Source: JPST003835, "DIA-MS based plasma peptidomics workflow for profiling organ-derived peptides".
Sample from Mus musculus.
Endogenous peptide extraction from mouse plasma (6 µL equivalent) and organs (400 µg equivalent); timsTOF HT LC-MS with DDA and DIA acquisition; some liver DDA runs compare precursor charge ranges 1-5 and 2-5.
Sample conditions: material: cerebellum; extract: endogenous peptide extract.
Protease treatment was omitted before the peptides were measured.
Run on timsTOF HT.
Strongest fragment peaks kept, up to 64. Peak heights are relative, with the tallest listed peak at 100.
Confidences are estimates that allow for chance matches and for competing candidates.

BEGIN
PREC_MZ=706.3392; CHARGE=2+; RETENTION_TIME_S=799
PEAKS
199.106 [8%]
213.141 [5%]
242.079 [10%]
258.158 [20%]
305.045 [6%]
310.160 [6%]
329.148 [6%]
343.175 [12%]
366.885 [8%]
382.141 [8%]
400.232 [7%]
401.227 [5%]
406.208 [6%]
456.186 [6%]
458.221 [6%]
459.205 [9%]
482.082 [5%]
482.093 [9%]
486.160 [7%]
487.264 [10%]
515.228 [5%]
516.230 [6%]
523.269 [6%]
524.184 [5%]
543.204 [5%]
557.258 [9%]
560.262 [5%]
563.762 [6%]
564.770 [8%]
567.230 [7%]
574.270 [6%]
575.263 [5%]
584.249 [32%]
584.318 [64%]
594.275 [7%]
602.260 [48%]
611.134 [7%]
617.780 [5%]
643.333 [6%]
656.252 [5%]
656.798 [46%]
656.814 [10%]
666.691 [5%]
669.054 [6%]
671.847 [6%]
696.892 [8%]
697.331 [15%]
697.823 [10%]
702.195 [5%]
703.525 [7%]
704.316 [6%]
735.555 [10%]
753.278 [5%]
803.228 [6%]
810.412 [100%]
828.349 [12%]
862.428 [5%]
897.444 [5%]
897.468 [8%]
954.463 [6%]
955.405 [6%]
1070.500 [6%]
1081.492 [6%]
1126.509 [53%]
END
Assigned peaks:
400.23  y_3+
487.26  y_4+
584.32  y_5+
810.41  y_7+
897.44  y_8+
954.46  y_9+
1126.51  y_11+
563.76  y_11++
656.80  y_12++
343.18  b_3+
515.23  b_5+
602.26  b_6+
828.35  b_8+
584.25  b_6-H2O+
258.16  a_2+
697.33  p-H2O++
697.82  p-NH3++
Ranked matches:
1. VWGDGSPEPSPRE-(-0.98): 99%
Modifications: amidation on the C-terminus
Theoretical neutral mass: 1410.6528 Da
Precursor error: +7.8 ppm
Backbone bonds with an ion: 9 of 12
Protein's organism: Mus musculus